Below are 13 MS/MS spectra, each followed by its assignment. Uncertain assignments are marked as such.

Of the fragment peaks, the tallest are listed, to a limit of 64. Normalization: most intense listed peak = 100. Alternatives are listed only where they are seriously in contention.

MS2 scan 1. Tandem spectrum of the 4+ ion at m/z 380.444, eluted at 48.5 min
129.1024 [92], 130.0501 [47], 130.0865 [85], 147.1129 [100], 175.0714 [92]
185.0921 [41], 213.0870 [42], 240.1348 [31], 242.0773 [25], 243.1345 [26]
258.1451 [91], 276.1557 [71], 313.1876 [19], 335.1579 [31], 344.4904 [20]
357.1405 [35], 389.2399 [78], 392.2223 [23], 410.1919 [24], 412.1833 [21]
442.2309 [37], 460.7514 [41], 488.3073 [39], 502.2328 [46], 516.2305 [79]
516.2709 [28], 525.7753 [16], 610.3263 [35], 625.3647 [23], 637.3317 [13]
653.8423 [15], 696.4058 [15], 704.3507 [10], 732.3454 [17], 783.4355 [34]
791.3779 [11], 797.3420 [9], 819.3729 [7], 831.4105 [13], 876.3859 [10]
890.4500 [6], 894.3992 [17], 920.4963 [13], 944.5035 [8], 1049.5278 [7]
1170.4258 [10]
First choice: PDSGLEHSAHVLEK [99%]
Calculated mass: 1517.7474 Da | Source protein: Poly [ADP-ribose] polymerase 1 (PARP1, P09874)
Explained peaks: 129.1024 [y1-H2O], 130.0865 [y1-NH3], 147.1129 [y1], 185.0921 [a2], 213.0870 [b2], 243.1345 [internal LE], 258.1451 [y2-H2O], 276.1557 [y2], 313.1876 [y5++], 344.4904 [b10+++], 357.1405 [b4], 389.2399 [y3], 392.2223 [y7++], 412.1833 [b8++], 460.7514 [y8++], 488.3073 [y4], 516.2305 [b10++], 516.2709 [y9-H2O++], 610.3263 [y11++], 625.3647 [y5], 653.8423 [y12++], 696.4058 [y6], 783.4355 [y7], 876.3859 [b9-H2O], 894.3992 [b9], 920.4963 [y8]

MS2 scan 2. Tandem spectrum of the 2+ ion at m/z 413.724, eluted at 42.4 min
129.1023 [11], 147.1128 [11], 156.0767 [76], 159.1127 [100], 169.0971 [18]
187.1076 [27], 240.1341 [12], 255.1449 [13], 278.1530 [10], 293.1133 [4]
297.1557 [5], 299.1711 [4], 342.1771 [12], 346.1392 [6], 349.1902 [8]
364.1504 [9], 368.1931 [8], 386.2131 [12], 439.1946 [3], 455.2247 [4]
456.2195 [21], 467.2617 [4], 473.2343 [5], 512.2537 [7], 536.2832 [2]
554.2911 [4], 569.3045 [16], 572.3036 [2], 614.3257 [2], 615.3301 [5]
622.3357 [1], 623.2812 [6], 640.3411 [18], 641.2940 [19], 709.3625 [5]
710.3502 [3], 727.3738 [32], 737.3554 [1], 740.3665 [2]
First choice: VSALNSVH [99%]
Calculated mass: 825.4345 Da | Source protein: Acetyl-CoA carboxylase 1 (ACACA, Q13085)
Explained peaks: 156.0767 [y1], 159.1127 [a2], 169.0971 [b2-H2O], 187.1076 [b2], 240.1341 [b3-H2O], 255.1449 [y2], 299.1711 [internal ALN], 342.1771 [y3], 439.1946 [y4-NH3], 456.2195 [y4], 467.2617 [b5-H2O], 554.2911 [b6-H2O], 569.3045 [y5], 572.3036 [b6], 622.3357 [y6-H2O], 640.3411 [y6], 709.3625 [y7-H2O], 710.3502 [y7-NH3], 727.3738 [y7]

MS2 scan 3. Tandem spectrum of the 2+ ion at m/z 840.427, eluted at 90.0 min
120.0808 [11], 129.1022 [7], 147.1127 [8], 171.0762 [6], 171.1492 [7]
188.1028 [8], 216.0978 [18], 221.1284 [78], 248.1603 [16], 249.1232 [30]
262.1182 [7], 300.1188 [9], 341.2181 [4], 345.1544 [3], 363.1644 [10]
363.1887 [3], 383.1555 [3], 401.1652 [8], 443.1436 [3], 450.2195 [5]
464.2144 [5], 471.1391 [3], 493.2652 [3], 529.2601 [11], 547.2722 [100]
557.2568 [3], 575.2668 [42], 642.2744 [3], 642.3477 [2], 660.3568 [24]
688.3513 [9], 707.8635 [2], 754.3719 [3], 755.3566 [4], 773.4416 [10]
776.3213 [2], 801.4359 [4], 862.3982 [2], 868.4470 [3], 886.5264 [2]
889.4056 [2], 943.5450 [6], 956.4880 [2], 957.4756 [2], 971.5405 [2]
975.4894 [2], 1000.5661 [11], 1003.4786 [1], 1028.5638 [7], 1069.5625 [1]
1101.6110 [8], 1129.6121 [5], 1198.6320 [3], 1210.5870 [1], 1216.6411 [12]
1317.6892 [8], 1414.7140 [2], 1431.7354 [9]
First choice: TFNTS(fo)TGGLLLPSDTK [55%] / TFNTST(fo)GGLLLPSDTK [30%]
The fragments leave the site open.
Source protein: X-ray repair cross-complementing protein 6 (XRCC6, P12956)
Explained peaks for the first candidate: 120.0808 [Imm-F], 129.1022 [y1-H2O], 147.1127 [y1], 188.1028 [internal NT-CO], 216.0978 [internal NT], 221.1284 [a2], 248.1603 [y2], 249.1232 [b2], 262.1182 [internal FN], 300.1188 [internal PSD], 341.2181 [internal GGLL], 345.1544 [b3-H2O], 363.1644 [b3], 363.1887 [y3], 401.1652 [internal PSDT], 450.2195 [y4], 464.2144 [b4], 529.2601 [y5-H2O], 547.2722 [y5], 642.3477 [y6-H2O], 660.3568 [y6], 707.8635 [y14-NH3++], 773.4416 [y7], 776.3213 [b8-H2O], 886.5264 [y8], 889.4056 [b9-H2O], 943.5450 [y9], 1000.5661 [y10], 1003.4786 [b10-NH3], 1101.6110 [y11], 1198.6320 [y12-H2O], 1216.6411 [y12], 1414.7140 [y14-NH3], 1431.7354 [y14]

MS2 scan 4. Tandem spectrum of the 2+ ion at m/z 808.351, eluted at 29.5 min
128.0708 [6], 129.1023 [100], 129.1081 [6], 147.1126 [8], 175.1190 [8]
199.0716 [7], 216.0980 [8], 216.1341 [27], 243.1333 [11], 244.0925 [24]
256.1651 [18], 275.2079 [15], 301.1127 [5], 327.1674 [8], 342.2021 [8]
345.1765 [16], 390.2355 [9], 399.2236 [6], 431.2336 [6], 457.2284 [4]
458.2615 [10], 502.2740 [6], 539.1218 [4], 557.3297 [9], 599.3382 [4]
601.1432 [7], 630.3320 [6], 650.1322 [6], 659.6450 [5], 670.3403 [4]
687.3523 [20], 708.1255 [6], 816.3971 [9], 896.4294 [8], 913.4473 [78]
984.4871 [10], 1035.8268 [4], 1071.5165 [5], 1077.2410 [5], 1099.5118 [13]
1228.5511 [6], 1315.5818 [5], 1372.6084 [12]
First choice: NEGSES(fo)APEGQAQQR [90%]
Calculated mass: 1614.6870 Da | Source protein: Y-box-binding protein 1 (YBX1, P67809)
Explained peaks: 175.1190 [y1], 216.0980 [a2], 244.0925 [b2], 301.1127 [b3], 431.2336 [y3], 457.2284 [y8++], 502.2740 [y4], 630.3320 [y5], 687.3523 [y6], 816.3971 [y7], 896.4294 [y8-NH3], 913.4473 [y8], 984.4871 [y9], 1099.5118 [y10], 1228.5511 [y11], 1315.5818 [y12], 1372.6084 [y13]

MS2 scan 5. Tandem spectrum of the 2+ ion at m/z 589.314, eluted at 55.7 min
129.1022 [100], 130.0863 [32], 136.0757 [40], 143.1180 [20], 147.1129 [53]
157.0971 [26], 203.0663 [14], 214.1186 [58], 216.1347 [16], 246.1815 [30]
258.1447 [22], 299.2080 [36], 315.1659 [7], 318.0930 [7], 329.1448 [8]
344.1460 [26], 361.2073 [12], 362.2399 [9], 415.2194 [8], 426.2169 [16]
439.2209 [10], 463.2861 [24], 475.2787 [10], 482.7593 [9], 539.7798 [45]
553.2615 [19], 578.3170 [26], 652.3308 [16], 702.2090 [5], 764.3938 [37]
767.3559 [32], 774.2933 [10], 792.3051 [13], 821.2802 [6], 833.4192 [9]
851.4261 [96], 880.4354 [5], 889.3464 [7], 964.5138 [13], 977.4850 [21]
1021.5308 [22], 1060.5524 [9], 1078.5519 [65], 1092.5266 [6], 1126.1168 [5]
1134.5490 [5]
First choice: VGGLSWDTSKK [99%]
Calculated mass: 1176.6139 Da | Source protein: Heterogeneous nuclear ribonucleoprotein A/B (HNRNPAB, Q99729)
Explained peaks: 129.1022 [a2], 130.0863 [y1-NH3], 147.1129 [y1], 157.0971 [b2], 214.1186 [b3], 216.1347 [internal SK], 258.1447 [internal GLS], 315.1659 [internal GGLS], 362.2399 [y3], 426.2169 [y7++], 463.2861 [y4], 482.7593 [y8++], 539.7798 [y10++], 578.3170 [y5], 764.3938 [y6], 833.4192 [y7-H2O], 851.4261 [y7], 964.5138 [y8], 1021.5308 [y9], 1060.5524 [y10-H2O], 1078.5519 [y10]

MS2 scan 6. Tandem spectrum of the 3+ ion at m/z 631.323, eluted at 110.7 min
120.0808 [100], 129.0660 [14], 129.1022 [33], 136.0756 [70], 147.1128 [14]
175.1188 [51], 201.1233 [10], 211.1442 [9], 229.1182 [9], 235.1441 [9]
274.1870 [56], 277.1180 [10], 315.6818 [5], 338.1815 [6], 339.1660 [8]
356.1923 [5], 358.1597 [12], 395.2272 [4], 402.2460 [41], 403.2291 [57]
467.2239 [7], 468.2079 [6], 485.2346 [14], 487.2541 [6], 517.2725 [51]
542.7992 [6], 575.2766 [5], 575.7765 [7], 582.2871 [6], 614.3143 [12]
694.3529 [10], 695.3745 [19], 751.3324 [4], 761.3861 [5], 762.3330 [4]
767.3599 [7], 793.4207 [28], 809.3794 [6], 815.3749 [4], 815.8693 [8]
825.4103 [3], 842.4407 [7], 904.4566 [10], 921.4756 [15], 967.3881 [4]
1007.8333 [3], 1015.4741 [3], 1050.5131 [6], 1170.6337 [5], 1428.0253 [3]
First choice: QNLEPLFEQYIN(deam)NLR [90%] / QNLEPLFEQYINN(deam)LR [10%]
The fragments leave the site open.
Calculated mass: 1890.9476 Da
Explained peaks for the first candidate: 120.0808 [Imm-F], 136.0756 [Imm-Y], 175.1188 [y1], 201.1233 [internal IN(deam)-CO], 211.1442 [internal PL], 229.1182 [internal IN(deam)], 277.1180 [internal FE], 315.6818 [y5++], 338.1815 [b3-H2O], 339.1660 [b3-NH3], 356.1923 [b3], 402.2460 [y3], 467.2239 [b4-H2O], 468.2079 [b4-NH3], 485.2346 [b4], 487.2541 [internal EPLF], 517.2725 [y4], 582.2871 [b5], 695.3745 [b6], 793.4207 [y6], 825.4103 [b7-NH3], 842.4407 [b7], 904.4566 [y7-NH3], 921.4756 [y7], 1050.5131 [y8]

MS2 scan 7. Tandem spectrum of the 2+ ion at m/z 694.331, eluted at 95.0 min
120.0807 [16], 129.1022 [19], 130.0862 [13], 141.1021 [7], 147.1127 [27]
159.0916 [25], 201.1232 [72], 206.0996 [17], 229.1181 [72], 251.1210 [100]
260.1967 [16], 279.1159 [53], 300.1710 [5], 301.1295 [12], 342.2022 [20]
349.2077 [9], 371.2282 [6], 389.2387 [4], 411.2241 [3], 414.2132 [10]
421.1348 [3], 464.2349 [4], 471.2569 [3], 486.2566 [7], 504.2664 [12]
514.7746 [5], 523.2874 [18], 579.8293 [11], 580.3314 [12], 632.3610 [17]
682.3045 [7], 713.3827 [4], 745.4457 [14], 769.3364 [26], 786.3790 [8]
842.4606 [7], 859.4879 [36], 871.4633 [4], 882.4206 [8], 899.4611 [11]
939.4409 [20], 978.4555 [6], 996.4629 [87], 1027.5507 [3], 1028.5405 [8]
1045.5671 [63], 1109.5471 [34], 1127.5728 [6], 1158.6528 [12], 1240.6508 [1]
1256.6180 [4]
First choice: MFIGGLSW(diox)DTTK [90%]
Calculated mass: 1386.6490 Da | Source protein: Heterogeneous nuclear ribonucleoprotein D0 (HNRNPD, Q14103)
Explained peaks: 120.0807 [Imm-F], 129.1022 [y1-H2O], 130.0862 [y1-NH3], 147.1127 [y1], 159.0916 [Imm-W], 201.1232 [internal LS], 251.1210 [a2], 279.1159 [b2], 349.2077 [y3], 421.1348 [internal SW(diox)D], 464.2349 [y4], 682.3045 [y5], 769.3364 [y6], 882.4206 [y7], 939.4409 [y8], 978.4555 [y9-H2O], 996.4629 [y9], 1109.5471 [y10], 1256.6180 [y11]

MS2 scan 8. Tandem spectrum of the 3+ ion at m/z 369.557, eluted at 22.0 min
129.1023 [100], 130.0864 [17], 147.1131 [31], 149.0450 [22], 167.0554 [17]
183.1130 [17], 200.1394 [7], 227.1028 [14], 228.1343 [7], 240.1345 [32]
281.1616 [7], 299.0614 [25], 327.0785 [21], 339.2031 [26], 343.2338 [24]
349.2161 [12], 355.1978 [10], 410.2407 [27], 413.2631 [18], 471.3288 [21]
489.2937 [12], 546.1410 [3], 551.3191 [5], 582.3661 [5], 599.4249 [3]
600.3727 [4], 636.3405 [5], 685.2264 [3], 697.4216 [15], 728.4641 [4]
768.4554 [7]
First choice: KQ(-nh3)VAPEKPVK [70%]
Explained peaks: 129.1023 [y1-H2O], 130.0864 [y1-NH3], 147.1131 [y1], 227.1028 [internal PE], 240.1345 [b2], 339.2031 [b3], 343.2338 [y3], 349.2161 [y6++], 355.1978 [internal PEK], 410.2407 [b4], 471.3288 [y4], 551.3191 [internal PEKPV], 582.3661 [y5-H2O], 600.3727 [y5], 636.3405 [b6], 697.4216 [y6], 768.4554 [y7]

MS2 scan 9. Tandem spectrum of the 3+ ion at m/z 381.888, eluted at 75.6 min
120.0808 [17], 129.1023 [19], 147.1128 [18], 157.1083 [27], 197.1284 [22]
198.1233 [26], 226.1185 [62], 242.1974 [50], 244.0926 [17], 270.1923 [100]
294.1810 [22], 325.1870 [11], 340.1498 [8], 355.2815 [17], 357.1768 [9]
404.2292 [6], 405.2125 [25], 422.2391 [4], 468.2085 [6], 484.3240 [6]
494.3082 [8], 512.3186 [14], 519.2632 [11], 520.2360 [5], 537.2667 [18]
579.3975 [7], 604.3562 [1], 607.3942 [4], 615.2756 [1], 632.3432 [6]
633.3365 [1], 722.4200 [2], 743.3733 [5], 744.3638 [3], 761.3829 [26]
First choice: RILE(-h2o)LDQFK [40%] / RILELD(-h2o)QFK [10%]
The fragments leave the site open.
Explained peaks for the first candidate: 120.0808 [Imm-F], 129.1023 [y1-H2O], 147.1128 [y1], 242.1974 [a2], 244.0926 [internal DQ], 270.1923 [b2], 294.1810 [y2], 340.1498 [internal E(-h2o)LD], 355.2815 [a3], 357.1768 [internal LDQ], 404.2292 [y3-H2O], 405.2125 [y3-NH3], 422.2391 [y3], 468.2085 [internal E(-h2o)LDQ], 494.3082 [b4], 520.2360 [y4-NH3], 537.2667 [y4], 579.3975 [a5], 607.3942 [b5], 632.3432 [y5-H2O], 722.4200 [b6], 743.3733 [y6-H2O], 761.3829 [y6]

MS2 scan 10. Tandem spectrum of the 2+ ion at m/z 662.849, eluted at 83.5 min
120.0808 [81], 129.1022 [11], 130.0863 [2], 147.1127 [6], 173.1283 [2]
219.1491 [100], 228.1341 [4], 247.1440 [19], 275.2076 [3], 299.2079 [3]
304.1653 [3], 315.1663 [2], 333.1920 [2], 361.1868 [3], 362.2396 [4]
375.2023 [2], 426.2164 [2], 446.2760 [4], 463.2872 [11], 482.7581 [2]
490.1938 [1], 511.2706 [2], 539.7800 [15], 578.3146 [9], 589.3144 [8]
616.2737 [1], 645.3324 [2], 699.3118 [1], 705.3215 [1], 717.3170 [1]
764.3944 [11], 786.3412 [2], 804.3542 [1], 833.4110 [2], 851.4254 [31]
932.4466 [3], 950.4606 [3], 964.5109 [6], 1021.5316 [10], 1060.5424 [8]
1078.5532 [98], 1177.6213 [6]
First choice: FVGGLSWDTSKK [99%]
Calculated mass: 1323.6823 Da | Source protein: Heterogeneous nuclear ribonucleoprotein A/B (HNRNPAB, Q99729)
Explained peaks: 120.0808 [Imm-F], 129.1022 [y1-H2O], 130.0863 [y1-NH3], 147.1127 [y1], 219.1491 [a2], 228.1341 [internal GGL], 247.1440 [b2], 275.2076 [y2], 304.1653 [b3], 315.1663 [internal GGLS], 333.1920 [a4], 361.1868 [b4], 362.2396 [y3], 426.2164 [y7++], 463.2872 [y4], 482.7581 [y8++], 490.1938 [internal SWDT], 511.2706 [y9++], 539.7800 [y10++], 578.3146 [y5], 589.3144 [y11++], 764.3944 [y6], 833.4110 [y7-H2O], 851.4254 [y7], 964.5109 [y8], 1021.5316 [y9], 1060.5424 [y10-H2O], 1078.5532 [y10], 1177.6213 [y11]

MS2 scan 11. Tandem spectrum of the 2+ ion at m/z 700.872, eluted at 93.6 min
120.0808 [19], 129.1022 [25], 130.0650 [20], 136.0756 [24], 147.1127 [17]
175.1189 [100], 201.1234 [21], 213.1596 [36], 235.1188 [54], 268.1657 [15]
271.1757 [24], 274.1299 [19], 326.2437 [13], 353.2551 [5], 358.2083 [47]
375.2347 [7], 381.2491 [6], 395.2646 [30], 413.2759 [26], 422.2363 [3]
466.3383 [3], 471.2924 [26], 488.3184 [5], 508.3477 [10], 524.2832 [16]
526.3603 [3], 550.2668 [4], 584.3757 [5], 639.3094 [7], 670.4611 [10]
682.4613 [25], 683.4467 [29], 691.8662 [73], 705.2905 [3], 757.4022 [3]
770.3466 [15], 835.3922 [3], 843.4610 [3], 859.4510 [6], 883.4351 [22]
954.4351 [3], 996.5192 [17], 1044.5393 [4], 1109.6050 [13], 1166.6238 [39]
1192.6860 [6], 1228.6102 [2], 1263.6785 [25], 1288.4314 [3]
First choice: HPGLLLMDTTFR [99%]
Calculated mass: 1399.7282 Da | Source protein: Pyruvate carboxylase, mitochondrial (PC, P11498)
Explained peaks: 120.0808 [Imm-F], 175.1189 [y1], 235.1188 [b2], 268.1657 [internal PGL], 274.1299 [b3-H2O], 381.2491 [internal PGLL], 524.2832 [y4], 639.3094 [y5], 691.8662 [precursor-H2O++], 770.3466 [y6], 859.4510 [b8-H2O], 883.4351 [y7], 996.5192 [y8], 1109.6050 [y9], 1166.6238 [y10], 1263.6785 [y11]

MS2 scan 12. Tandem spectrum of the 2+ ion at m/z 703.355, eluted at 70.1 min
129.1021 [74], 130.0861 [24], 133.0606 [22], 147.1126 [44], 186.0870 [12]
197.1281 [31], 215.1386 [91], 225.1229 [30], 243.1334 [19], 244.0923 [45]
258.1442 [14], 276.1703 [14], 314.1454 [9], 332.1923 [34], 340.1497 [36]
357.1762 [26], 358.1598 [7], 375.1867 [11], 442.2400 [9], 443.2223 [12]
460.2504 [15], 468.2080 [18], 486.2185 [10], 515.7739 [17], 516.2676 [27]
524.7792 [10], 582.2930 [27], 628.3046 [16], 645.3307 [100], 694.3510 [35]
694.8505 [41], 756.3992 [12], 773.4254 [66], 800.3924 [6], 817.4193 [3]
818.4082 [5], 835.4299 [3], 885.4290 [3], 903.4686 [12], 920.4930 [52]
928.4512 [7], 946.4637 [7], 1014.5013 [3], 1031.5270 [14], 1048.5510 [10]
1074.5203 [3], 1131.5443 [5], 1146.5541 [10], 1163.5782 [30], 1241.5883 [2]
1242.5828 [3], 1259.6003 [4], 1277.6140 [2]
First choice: ELDQFKGQQGQK [99%]
Calculated mass: 1404.6997 Da | Source protein: X-ray repair cross-complementing protein 6 (XRCC6, P12956)
Explained peaks: 129.1021 [y1-H2O], 130.0861 [y1-NH3], 147.1126 [y1], 186.0870 [internal GQ], 215.1386 [a2], 225.1229 [b2-H2O], 243.1334 [b2], 244.0923 [internal DQ], 258.1442 [y2-NH3], 276.1703 [internal FK], 314.1454 [internal GQQ], 332.1923 [y3], 340.1497 [b3-H2O], 357.1762 [internal LDQ], 358.1598 [b3], 442.2400 [y4-H2O], 443.2223 [y4-NH3], 460.2504 [y4], 468.2080 [b4-H2O], 486.2185 [b4], 516.2676 [y9-NH3++], 524.7792 [y9++], 582.2930 [y10++], 628.3046 [y6-NH3], 645.3307 [y6], 694.3510 [precursor-H2O++], 694.8505 [precursor-H2O++ isotope], 756.3992 [y7-NH3], 773.4254 [y7], 800.3924 [b7-H2O], 818.4082 [b7], 903.4686 [y8-NH3], 920.4930 [y8], 928.4512 [b8-H2O], 946.4637 [b8], 1031.5270 [y9-NH3], 1048.5510 [y9], 1074.5203 [b9], 1131.5443 [b10], 1146.5541 [y10-NH3], 1163.5782 [y10], 1241.5883 [b11-H2O], 1242.5828 [b11-NH3], 1259.6003 [b11]

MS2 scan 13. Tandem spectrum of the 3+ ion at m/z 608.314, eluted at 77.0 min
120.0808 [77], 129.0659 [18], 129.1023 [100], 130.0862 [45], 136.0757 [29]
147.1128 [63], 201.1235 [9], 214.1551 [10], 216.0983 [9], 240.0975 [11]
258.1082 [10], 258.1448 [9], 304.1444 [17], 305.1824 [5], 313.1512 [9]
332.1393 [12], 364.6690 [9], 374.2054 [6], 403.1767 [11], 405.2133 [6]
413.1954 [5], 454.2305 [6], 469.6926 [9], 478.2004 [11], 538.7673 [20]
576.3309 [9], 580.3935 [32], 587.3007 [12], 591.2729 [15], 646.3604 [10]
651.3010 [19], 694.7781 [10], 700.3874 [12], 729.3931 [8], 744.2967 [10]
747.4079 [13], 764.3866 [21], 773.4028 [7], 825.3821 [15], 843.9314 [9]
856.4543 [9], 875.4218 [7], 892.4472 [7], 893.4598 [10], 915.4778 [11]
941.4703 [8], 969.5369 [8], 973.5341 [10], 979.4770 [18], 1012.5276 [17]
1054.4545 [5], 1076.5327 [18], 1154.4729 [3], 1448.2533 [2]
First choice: FKEQLTPSQIM(ox)S(fo)LEK [85%]
Calculated mass: 1821.9183 Da | Source protein: Transcription factor A, mitochondrial (TFAM, Q00059)
Explained peaks: 120.0808 [Imm-F], 129.1023 [y1-H2O], 130.0862 [y1-NH3], 147.1128 [y1], 216.0983 [internal SQ], 240.0975 [internal EQ-H2O], 258.1082 [internal EQ], 258.1448 [y2-H2O], 313.1512 [internal PSQ], 374.2054 [b6++], 405.2133 [b3], 538.7673 [y9++], 587.3007 [y5-CH4SO], 646.3604 [b5], 651.3010 [y5], 700.3874 [y6-CH4SO], 729.3931 [b6-H2O], 747.4079 [b6], 764.3866 [y6], 875.4218 [y7-NH3], 892.4472 [y7], 915.4778 [y8-CH4SO], 979.4770 [y8], 1012.5276 [y9-CH4SO], 1076.5327 [y9]

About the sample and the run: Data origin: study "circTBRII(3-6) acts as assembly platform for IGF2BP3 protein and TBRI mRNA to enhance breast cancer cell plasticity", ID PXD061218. Organism of origin: Homo sapiens. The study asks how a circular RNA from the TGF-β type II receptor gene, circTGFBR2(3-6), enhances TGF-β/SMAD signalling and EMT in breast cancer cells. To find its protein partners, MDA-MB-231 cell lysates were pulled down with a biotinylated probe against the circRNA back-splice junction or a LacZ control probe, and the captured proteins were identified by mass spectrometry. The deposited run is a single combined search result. Sample details: strain: MDA-MB-231; material: cell lysate; extract: RNA pull-down with biotinylated antisense probe, on-bead tryptic digest. Peptides were produced with trypsin as the protease. Instrument used: Orbitrap Exploris 480. Fragmentation used: HCD.